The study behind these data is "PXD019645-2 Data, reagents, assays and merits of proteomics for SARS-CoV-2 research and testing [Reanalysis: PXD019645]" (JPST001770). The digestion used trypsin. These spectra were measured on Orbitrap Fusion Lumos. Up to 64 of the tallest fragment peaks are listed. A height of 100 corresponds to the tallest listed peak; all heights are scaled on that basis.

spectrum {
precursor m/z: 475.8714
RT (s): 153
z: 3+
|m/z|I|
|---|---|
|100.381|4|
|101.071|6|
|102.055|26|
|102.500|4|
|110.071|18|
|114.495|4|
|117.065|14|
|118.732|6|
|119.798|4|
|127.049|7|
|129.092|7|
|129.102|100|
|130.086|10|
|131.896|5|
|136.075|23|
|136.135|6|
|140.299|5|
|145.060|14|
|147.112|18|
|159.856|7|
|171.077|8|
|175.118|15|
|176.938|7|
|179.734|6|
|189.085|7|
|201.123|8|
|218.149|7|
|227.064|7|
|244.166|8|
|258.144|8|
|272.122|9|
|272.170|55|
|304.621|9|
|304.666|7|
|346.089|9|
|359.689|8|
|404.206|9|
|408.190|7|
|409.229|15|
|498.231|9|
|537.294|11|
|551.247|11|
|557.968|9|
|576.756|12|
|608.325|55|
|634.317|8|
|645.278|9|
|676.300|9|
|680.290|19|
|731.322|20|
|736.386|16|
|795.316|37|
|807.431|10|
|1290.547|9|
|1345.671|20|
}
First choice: GSEDDDAQAQHPR (prob. 99%)
Theoretical neutral mass: 1424.5916 Da
Error: +0.5 ppm
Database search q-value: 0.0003
Peak assignments: 101.071 = imm Q; 102.055 = imm E; 110.071 = imm H; 117.065 = a2; 127.049 = b2-H2O; 145.060 = b2; 175.118 = y1; 272.170 = y2; 304.666 = y5++; 346.089 = internal-DDD; 409.229 = y3; 537.294 = y4; 576.756 = y10++; 608.325 = y5; 736.386 = y6